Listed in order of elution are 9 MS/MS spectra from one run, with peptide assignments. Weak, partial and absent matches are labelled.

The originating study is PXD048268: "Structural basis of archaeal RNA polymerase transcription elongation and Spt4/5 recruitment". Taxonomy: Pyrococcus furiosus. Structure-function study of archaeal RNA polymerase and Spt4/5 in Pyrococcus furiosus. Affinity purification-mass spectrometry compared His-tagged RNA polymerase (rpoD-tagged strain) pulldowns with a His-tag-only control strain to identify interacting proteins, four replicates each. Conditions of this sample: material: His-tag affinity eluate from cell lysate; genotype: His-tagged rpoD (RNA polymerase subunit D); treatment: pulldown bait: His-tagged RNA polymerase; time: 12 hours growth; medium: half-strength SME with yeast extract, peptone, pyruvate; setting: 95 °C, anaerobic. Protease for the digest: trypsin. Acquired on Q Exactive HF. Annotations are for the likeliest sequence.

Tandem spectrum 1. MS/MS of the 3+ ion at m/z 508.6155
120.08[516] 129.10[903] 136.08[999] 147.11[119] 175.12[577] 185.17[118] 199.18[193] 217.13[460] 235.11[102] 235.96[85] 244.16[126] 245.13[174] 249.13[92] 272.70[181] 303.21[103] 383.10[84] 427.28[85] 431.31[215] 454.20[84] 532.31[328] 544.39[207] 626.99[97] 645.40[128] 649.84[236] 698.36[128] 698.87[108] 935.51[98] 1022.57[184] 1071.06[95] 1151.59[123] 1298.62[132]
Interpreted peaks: 175.12 [y1+ +R], 303.21 [y2+ +K], 431.31 [y3+ +K], 544.39 [y4+ +L], 272.70 [y4++], 1022.57 [y8+], 1151.59 [y9+ +E], 649.84 [y10++ +F], 698.36 [y11++ +P], 120.08 [immonium F]
Best match: KPFESFEDLKKR [99%]

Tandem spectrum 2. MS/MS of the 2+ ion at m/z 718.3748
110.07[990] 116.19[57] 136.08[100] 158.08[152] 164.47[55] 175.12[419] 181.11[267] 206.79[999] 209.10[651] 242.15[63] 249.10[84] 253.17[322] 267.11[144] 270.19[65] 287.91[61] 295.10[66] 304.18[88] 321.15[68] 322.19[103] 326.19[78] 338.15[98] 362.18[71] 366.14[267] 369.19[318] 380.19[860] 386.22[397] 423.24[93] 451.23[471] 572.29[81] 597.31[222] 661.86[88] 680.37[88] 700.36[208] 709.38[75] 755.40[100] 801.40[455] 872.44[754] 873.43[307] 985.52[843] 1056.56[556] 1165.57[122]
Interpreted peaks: 175.12 [y1+ +R], 386.22 [y4+ +PGG], 572.29 [y5+ +W], 700.36 [y7+ +GA], 801.40 [y8+ +T], 872.44 [y9+ +A], 985.52 [y10+ +L], 1056.56 [y11+ +A], 597.31 [y12++ +H], 380.19 [b3+ +IEH], 451.23 [b4+ +A], 369.19 [y4-NH3+], 362.18 [b3-H2O+], 709.38 [precursor-H2O++], 181.11 [HA-CO internal], 209.10 [HA internal], 249.10 [EH-H2O internal], 267.11 [EH internal], 322.19 [HAL internal], 338.15 [EHA internal], 110.07 [immonium H]
Best match: IEHALATGAWPGGR [99%]

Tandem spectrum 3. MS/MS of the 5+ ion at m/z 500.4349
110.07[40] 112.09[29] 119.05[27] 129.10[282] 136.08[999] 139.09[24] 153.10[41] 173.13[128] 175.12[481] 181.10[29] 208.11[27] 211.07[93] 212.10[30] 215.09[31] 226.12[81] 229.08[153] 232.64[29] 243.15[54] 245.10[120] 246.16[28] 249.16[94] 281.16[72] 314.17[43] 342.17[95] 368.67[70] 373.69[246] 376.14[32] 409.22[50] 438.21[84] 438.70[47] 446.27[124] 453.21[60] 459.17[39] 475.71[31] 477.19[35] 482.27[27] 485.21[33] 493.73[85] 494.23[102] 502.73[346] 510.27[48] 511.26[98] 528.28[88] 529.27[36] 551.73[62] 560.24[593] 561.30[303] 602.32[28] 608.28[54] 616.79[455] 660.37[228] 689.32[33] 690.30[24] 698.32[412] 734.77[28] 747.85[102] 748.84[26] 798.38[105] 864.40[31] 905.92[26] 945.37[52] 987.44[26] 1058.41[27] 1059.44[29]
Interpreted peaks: 175.12 [y1+ +R], 453.21 [y3+ +YD], 373.69 [y5++ +HR], 438.21 [y6++ +E], 560.24 [y8++ +DE], 616.79 [y9++ +L], 698.32 [y10++ +Y], 798.38 [y12++ +TV], 243.15 [b2+ +KN], 528.28 [b5+ +PST], 502.73 [b9++], 747.85 [b13++], 551.73 [y8-NH3++], 608.28 [y9-NH3++], 689.32 [y10-H2O++], 226.12 [b2-NH3+], 409.22 [b4-H2O+], 510.27 [b5-H2O+], 511.26 [b5-NH3+], 493.73 [b9-H2O++], 212.10 [NP internal], 376.14 [PMM[Oxidation] internal], 110.07 [immonium H], 112.09 [immonium R-NH3], 136.08 [immonium Y], 494.23 [b9-H2O++ iso1]
Best match: KNPSTPMM[Oxidation]TVYLDEEHRYDR [55%] or KNPSTPM[Oxidation]MTVYLDEEHRYDR [40%]
These differ only in where the modification sits.

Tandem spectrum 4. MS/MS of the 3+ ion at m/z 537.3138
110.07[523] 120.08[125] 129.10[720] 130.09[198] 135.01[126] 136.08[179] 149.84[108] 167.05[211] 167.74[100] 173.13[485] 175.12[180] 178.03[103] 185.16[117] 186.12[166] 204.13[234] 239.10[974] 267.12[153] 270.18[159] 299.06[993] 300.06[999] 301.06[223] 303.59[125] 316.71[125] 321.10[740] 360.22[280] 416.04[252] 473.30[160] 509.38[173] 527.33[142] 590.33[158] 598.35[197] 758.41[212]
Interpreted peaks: 204.13 [y2+ +GK], 360.22 [y4+ +GV], 186.12 [b2+ +KG], 527.33 [b5+ +VIE], 598.35 [b6+ +A], 129.10 [y1-H2O+], 130.09 [y1-NH3+], 110.07 [immonium H]
Best match: KGVIEAISTTHIGVGK [90%]

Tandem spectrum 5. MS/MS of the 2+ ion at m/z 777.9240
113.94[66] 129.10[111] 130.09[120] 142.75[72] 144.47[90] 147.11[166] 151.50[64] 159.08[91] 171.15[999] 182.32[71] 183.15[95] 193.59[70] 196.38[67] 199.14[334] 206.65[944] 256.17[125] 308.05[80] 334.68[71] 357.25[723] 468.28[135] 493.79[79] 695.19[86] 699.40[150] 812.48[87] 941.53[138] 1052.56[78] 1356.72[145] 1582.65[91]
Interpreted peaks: 147.11 [y1+ +K], 357.25 [y3+ +PI], 699.40 [y6+ +NVE], 941.53 [y8+ +EL], 199.14 [b2+ +VV], 256.17 [b3+ +G], 129.10 [y1-H2O+], 130.09 [y1-NH3+], 468.28 [y4-H2O+], 1052.56 [y9-NH3+], 171.15 [a2+], 159.08 [GT internal]
Best match: VVGTEQELNVEPIK [99%]

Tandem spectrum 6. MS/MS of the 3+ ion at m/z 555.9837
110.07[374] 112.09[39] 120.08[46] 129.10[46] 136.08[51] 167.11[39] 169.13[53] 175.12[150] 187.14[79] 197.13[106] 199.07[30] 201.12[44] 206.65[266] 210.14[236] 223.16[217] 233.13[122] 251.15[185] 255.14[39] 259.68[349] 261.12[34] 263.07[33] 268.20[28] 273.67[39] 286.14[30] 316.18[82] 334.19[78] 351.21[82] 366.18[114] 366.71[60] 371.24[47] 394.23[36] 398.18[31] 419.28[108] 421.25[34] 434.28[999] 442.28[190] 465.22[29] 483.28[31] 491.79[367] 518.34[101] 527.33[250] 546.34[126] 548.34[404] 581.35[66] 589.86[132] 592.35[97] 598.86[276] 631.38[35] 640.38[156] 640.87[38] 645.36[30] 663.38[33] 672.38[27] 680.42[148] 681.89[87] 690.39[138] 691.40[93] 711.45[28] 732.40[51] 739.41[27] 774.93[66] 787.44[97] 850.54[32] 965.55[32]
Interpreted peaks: 175.12 [y1+ +R], 371.24 [y3+ +VP], 527.33 [y5+ +GV], 690.39 [y6+ +Y], 787.44 [y7+ +P], 394.23 [y7++], 366.18 [b3+ +VHE], 592.35 [b5+ +LI], 691.40 [b6+ +V], 255.14 [y2-NH3+], 774.93 [y14-H2O++], 286.14 [TSP internal], 110.07 [immonium H], 112.09 [immonium R-NH3], 136.08 [immonium Y]
Best match: VHELIVTSPYGVVPR [99%]

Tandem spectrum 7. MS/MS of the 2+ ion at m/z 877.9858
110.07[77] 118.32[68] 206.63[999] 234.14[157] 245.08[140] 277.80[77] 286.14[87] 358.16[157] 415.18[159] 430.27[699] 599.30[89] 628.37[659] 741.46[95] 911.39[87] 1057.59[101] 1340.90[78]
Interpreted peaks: 234.14 [y2+ +SK], 430.27 [y4+ +PV], 628.37 [y6+ +PT], 741.46 [y7+ +I], 1057.59 [y10+ +TNT], 286.14 [b3+ +AVD], 415.18 [b4+ +E], 599.30 [b6+ +LA], 245.08 [DE internal], 358.16 [DEL internal]
Best match: AVDELAVTNTIPTPVSK [99%]

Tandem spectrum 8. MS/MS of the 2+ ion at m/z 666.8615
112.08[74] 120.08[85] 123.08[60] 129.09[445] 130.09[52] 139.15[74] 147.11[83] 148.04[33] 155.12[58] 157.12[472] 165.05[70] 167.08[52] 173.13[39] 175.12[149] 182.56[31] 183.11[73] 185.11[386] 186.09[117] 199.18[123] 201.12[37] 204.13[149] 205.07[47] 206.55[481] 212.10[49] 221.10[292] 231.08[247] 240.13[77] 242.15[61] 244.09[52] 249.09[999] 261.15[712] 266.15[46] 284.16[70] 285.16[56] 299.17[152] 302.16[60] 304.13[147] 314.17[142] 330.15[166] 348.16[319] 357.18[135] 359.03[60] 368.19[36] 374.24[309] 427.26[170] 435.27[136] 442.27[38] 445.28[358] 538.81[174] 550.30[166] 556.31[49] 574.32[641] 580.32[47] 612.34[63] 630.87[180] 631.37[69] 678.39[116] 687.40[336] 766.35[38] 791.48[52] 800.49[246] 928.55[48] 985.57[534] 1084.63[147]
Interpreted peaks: 147.11 [y1+ +K], 204.13 [y2+ +G], 261.15 [y3+ +G], 374.24 [y4+ +I], 445.28 [y5+ +A], 574.32 [y6+ +E], 687.40 [y7+ +I], 800.49 [y8+ +L], 928.55 [y9+ +Q], 985.57 [y10+ +G], 1084.63 [y11+ +V], 249.09 [b2+ +M[Oxidation]T], 348.16 [b3+ +V], 130.09 [y1-NH3+], 556.31 [y6-H2O+], 231.08 [b2-H2O+], 284.16 [b3-CH4SO+], 330.15 [b3-H2O+], 221.10 [a2+], 173.13 [TV-CO internal], 183.11 [TV-H2O internal], 186.09 [GQ internal], 201.12 [TV internal], 242.15 [QL internal], 285.16 [VGQ internal], 299.17 [GQL internal], 314.17 [IEA internal], 427.26 [LIEA internal]
Best match: M[Oxidation]TVGQLIEAIGGK [90%]

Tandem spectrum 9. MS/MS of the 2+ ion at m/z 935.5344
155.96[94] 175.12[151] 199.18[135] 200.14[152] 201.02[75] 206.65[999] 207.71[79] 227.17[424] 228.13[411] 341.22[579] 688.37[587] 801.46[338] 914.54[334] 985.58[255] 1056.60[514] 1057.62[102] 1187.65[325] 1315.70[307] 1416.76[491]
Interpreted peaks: 175.12 [y1+ +R], 688.37 [y6+], 801.46 [y7+ +L], 914.54 [y8+ +L], 985.58 [y9+ +A], 1056.60 [y10+ +A], 1187.65 [y11+ +M], 1315.70 [y12+ +Q], 1416.76 [y13+ +T], 227.17 [b2+ +IL], 341.22 [b3+ +N], 199.18 [a2+], 200.14 [LN-CO internal], 228.13 [LN internal]
Best match: ILNITQMAALLGQQSIR [99%]